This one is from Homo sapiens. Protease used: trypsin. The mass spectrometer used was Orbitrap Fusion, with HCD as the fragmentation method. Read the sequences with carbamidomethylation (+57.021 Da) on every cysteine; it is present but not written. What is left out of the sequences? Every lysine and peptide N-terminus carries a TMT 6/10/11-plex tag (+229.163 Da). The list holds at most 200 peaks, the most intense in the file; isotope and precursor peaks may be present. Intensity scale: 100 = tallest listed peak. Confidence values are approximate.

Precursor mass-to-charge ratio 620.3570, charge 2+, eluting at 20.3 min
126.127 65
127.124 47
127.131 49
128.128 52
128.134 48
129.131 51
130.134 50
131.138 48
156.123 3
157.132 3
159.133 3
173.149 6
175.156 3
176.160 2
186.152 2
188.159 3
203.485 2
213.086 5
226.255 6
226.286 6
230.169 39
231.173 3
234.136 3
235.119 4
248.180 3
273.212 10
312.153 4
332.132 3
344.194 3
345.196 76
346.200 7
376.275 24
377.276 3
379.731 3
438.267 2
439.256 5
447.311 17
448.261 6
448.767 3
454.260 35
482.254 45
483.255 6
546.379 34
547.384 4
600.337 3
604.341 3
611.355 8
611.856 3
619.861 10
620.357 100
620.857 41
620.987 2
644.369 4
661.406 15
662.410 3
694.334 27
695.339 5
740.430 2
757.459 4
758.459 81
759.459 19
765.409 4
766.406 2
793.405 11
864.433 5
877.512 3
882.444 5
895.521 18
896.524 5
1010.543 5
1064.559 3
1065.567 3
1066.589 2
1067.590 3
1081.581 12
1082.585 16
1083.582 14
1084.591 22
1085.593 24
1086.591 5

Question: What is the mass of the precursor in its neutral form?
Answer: It is 1238.699 Da, since (m/z − 1.00728) × 2 gives that value.

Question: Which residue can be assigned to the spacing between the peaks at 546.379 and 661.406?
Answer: That is a gap of 115.027, so it matches aspartate (D) (residue mass 115.027).

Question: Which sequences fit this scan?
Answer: DHPDVAK (confident)

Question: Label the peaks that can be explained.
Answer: 126.13 tag reporter; 127.12 tag reporter; 127.13 tag reporter; 128.13 tag reporter; 128.13 tag reporter; 129.13 tag reporter; 130.13 tag reporter; 131.14 tag reporter; 213.09 PD internal; 230.17 intact tag; 231.17 intact tag iso1; 235.12 HP internal; 312.15 PDV internal; 345.20 b1; 346.20 b1 iso1; 376.28 y1; 377.28 y1 iso1; 379.73 y5(2+); 439.26 y6-H2O(2+); 447.31 y2; 448.26 y6(2+); 448.77 y6(2+) iso1; 454.26 a2; 482.25 b2; 483.26 b2 iso1; 546.38 y3; 547.38 y3 iso1; 611.36 precursor-H2O(2+); 611.86 precursor-H2O(2+) iso1; 620.36 precursor(2+); 620.86 precursor(2+) iso1; 661.41 y4; 662.41 y4 iso1; 694.33 b4; 695.34 b4 iso1; 758.46 y5; 759.46 y5 iso1; 765.41 a5; 766.41 a5 iso1; 793.41 b5; 864.43 b6; 877.51 y6-H2O; 895.52 y6; 896.52 y6 iso1

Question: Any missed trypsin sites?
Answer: Count: 0.

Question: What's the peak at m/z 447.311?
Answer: The peak at m/z 447.311 is y2: the last 2 residues (AK), charge 1+.